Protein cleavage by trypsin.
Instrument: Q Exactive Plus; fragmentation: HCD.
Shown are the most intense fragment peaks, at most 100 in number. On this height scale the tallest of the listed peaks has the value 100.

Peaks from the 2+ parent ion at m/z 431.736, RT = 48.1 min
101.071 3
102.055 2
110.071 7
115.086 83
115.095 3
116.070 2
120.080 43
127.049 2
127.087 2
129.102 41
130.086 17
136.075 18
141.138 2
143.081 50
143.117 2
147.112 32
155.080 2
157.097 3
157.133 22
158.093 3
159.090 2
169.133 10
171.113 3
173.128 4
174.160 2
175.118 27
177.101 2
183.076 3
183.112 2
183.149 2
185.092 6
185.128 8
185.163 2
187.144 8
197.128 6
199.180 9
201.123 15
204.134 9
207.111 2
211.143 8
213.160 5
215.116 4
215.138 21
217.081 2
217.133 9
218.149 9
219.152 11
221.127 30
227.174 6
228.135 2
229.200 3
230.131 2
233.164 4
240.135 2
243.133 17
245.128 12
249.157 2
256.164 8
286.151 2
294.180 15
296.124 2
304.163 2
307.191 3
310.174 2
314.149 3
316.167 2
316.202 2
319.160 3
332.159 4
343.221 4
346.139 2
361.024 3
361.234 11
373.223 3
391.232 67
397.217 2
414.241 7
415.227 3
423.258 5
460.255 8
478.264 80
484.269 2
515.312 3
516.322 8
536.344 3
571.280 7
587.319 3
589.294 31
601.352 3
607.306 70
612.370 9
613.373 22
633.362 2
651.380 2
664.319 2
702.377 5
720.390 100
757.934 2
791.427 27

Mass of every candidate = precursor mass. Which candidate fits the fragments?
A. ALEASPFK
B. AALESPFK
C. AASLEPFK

The answer is B. Series b and y, matched ions: 6 for A, 9 for B and 7 for C.

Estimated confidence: 0.99
Fragment assignments: {"immonium E": 102.055, "a2": 115.086, "immonium F": 120.080, "y1-H2O": 129.102, "y1-NH3": 130.086, "b2": 143.081, "y1": 147.112, "int SP-CO": 157.097, "int AL-CO": 157.133, "int SP": 185.092, "int AL": 185.128, "int LE-CO": 215.138, "int ES": 217.081, "int PF-CO": 217.133, "int LE": 243.133, "int PF": 245.128, "b3": 256.164, "y2": 294.180, "int SPF-H2O": 314.149, "int SPF": 332.159, "y3-H2O": 373.223, "y3": 391.232, "y4-H2O": 460.255, "y4": 478.264, "y5-H2O": 589.294, "y5": 607.306, "y6-H2O": 702.377, "y6": 720.390, "y7": 791.427}